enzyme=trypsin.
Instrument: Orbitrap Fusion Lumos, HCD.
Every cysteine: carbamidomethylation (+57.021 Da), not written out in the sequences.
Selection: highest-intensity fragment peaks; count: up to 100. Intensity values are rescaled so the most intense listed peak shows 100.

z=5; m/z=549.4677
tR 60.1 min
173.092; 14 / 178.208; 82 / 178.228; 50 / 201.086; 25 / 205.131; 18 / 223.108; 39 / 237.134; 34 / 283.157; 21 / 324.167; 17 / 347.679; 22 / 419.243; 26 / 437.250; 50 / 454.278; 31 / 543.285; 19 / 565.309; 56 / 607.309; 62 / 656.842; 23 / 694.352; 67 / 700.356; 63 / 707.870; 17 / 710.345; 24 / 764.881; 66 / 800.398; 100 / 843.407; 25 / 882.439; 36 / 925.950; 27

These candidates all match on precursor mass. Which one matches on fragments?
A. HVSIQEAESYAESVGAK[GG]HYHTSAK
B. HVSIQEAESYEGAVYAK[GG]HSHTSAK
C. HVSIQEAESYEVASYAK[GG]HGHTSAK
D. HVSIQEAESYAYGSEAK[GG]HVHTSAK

(A)
Matches (b and y ions) = 14 for A, 9 for B, 10 for C and 10 for D.

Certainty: 95%
Peak assignments:
int. EA-CO 173.092
int. EA 201.086
b2 237.134
b5^2 283.157
b3 324.167
b6^2 347.679
b4-H2O 419.243
b4 437.250
y5 543.285
b5 565.309
y10^2 607.309
y11^2 656.842
b6 694.352
y12^2 700.356
y13^2 764.881
y14^2 800.398
y7 843.407